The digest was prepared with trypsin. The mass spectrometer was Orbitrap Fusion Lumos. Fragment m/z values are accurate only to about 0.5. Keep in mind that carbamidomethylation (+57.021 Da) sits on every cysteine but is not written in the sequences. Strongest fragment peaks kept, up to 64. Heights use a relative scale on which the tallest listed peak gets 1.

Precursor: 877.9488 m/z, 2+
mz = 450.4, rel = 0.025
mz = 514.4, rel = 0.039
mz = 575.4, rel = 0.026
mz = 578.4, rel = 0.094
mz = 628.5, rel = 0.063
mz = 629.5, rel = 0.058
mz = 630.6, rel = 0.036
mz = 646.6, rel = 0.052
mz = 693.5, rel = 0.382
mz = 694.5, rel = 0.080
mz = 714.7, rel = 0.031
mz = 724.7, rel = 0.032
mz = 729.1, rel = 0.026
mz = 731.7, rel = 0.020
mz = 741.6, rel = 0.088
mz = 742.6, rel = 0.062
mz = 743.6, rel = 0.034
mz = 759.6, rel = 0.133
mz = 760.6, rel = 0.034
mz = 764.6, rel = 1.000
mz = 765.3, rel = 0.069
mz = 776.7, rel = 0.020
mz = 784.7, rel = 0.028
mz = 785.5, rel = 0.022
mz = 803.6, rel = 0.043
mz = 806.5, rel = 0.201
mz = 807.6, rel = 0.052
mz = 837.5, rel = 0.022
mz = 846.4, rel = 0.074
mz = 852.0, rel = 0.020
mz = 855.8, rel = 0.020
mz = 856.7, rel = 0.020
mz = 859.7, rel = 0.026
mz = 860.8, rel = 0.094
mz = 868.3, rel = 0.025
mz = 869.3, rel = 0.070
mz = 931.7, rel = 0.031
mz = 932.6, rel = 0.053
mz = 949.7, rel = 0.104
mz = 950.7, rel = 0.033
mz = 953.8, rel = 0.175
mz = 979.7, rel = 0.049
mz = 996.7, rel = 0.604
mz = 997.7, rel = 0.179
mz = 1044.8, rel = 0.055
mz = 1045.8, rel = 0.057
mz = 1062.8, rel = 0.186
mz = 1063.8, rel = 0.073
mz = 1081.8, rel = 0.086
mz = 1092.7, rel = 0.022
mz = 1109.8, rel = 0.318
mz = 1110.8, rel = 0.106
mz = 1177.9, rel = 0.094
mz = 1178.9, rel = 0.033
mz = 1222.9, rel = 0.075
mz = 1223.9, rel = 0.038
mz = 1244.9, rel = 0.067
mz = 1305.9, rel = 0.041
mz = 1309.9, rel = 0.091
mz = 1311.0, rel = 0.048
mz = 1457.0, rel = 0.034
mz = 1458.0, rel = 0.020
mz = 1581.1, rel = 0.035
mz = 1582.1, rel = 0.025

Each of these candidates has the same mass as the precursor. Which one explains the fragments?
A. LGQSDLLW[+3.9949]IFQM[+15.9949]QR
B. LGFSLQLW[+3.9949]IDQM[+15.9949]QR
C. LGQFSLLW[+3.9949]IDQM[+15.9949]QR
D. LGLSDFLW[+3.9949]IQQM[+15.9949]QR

C

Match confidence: 90%
Assignments: {"y3": 450.4, "y4": 578.4, "y5": 693.5, "y6": 806.5, "y7": 996.7, "y8": 1109.8, "y9": 1222.9, "y10": 1309.9, "y11": 1457.0, "y11^2+": 729.1, "b6": 646.6, "b7": 759.6, "b8": 949.7, "b9": 1062.8, "b10": 1177.9, "b11": 1305.9, "b13": 1581.1, "y7-NH3": 979.7, "y8-NH3": 1092.7, "b6-H2O": 628.5, "b7-H2O": 741.6, "b8-H2O": 931.7, "b8-NH3": 932.6, "b9-H2O": 1044.8, "b9-NH3": 1045.8, "a7": 731.7, "precursor-H2O^2+": 869.3, "y5 M+1": 694.5, "b7 M+1": 760.6, "y6 M+1": 807.6, "b8 M+1": 950.7, "y7 M+1": 997.7, "b9 M+1": 1063.8, "y8 M+1": 1110.8, "b10 M+1": 1178.9, "y9 M+1": 1223.9, "y10 M+1": 1311.0, "y11 M+1": 1458.0, "b13 M+1": 1582.1}